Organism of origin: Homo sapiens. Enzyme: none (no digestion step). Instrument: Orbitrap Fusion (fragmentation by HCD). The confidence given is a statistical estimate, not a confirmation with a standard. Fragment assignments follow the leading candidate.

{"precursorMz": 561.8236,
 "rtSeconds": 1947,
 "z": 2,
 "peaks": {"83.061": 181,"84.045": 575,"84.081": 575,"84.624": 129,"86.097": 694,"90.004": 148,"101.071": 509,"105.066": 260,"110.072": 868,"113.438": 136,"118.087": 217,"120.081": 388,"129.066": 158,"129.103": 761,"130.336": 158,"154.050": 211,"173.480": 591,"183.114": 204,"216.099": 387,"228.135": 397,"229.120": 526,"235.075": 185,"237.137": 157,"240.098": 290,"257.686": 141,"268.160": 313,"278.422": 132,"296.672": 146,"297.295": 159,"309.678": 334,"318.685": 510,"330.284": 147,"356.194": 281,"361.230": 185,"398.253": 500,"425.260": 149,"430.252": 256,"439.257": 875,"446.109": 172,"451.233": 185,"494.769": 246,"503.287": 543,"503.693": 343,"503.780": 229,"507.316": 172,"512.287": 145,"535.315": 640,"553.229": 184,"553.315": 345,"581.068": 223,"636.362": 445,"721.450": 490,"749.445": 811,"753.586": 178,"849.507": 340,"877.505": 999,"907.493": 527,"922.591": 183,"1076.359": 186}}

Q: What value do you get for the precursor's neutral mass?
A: The expression (m/z − 1.00728) × 2 evaluates to 1121.633 Da.

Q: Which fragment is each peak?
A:
y1 +V: 118.087
b3 +RLQ: 398.253
b4 +H: 535.315
b4++: 268.160
b5 +T: 636.362
b5++: 318.685
b6 +L: 749.445
b7 +Q: 877.505
b7++: 439.257
b8++ +Q: 503.287
y2-H2O: 228.135
y2-NH3: 229.120
y3-H2O: 356.194
b5-H2O++: 309.678
b7-H2O++: 430.252
b8-NH3++: 494.769
a4: 507.316
a6: 721.450
a7: 849.507
prec-NH3++: 553.315
immonium Q-NH3: 84.045
immonium L/I: 86.097
immonium Q: 101.071
immonium H: 110.072

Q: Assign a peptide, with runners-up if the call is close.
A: RLQHTLQQV (confidence 0.99)

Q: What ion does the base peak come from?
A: The peak at m/z 877.505 is b7: the first 7 residues (RLQHTLQ), charge 1+.